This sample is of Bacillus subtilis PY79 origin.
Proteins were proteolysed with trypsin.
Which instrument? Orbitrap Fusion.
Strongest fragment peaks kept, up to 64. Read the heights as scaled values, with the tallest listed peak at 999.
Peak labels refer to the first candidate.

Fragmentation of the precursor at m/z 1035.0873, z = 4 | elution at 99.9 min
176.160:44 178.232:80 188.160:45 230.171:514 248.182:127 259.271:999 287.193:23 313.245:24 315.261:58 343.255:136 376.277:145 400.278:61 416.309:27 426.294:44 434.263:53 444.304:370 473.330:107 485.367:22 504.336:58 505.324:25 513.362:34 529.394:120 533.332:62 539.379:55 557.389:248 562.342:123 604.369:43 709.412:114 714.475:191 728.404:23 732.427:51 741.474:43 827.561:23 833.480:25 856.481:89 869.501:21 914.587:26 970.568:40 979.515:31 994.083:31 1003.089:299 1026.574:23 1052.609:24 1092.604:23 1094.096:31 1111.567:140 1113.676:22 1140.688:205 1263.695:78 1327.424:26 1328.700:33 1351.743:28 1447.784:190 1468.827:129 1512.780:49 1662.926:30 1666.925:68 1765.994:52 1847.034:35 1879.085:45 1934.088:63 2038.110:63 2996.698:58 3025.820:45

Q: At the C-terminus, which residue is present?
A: Lysine (K).

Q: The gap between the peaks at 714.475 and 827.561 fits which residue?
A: Spacing 113.086 -> leucine or isoleucine (L/I), residue mass 113.084.

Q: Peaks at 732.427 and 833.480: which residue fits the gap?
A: The residue mass of threonine (T) is 101.048, which matches the gap of 101.053.

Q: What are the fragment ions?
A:
m/z 230.171: tag ion
m/z 287.193: b1
m/z 376.277: y1
m/z 434.263: b2
m/z 504.336: y2
m/z 533.332: b3
m/z 604.369: b4
m/z 714.475: y4
m/z 732.427: b5
m/z 827.561: y5
m/z 833.480: b6
m/z 914.587: y6
m/z 979.515: b7-NH3
m/z 1111.567: b8
m/z 1140.688: y8
m/z 1468.827: b9
m/z 1666.925: b11
m/z 1765.994: b12
m/z 1879.085: b13

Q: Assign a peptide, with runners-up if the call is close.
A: (tmt)-GFVAQTYDK(tmt)PTVLC(cam)FVNQLK(tmt)PESLPLQK(tmt)
Assignment confidence: 0.90
Competing matches: none
Probable second peptide in the scan: (tmt)-LTIPSPNM(ox)LFFGEK(tmt), 2+, precursor 1034.58. Ions: b2 444.304, y2 505.324, b3 557.389, y3 562.342, y4 709.412, b5 741.474, y5 856.481